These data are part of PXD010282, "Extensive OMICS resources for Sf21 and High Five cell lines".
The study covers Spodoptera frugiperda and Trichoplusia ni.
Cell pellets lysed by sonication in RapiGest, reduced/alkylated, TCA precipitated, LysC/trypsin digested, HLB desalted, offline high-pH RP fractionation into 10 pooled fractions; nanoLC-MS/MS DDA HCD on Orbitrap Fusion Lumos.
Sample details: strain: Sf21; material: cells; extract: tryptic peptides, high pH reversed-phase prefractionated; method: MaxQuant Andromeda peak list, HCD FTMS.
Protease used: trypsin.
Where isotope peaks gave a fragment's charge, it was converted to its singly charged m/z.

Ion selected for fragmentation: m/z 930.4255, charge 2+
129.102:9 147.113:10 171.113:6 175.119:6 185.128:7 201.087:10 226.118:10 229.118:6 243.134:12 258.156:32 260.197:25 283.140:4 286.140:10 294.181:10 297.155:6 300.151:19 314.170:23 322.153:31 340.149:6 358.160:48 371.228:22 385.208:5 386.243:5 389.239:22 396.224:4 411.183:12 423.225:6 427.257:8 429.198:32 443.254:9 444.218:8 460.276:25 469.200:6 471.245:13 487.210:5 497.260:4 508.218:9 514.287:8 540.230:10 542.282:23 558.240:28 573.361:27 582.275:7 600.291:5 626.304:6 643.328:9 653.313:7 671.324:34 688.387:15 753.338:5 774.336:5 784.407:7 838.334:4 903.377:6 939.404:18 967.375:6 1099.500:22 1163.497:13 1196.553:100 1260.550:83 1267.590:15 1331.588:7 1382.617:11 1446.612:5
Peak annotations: 175.119 [y1]; 226.118 [b3-18]; 258.156 [y2-64]; 283.140 [b4-18]; 322.153 [y2]; 396.224 [b5-18]; 444.218 [y4-64]; 508.218 [y4]; 600.291 [b7]; 774.336 [y7-64]; 838.334 [y7]; 903.377 [y8-64]; 967.375 [y8]; 1099.500 [y10-64]; 1163.497 [y10]; 1196.553 [y11-64]; 1260.550 [y11]; 1267.590 [y12-64]; 1331.588 [y12]; 1382.617 [y13-64]; 1446.612 [y13]
Ranked matches:
1. GSVGLDAPPVEQSDADM[Oxidation]R: 99%
PTMs: oxidation on M17; Calculated monoisotopic mass: 1858.8367 Da; Matched intensity: 40%; Bonds covered: 9 of 17; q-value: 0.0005; Order taken from the database: G1-L5, P9-V10, Q12-D14, A15-D16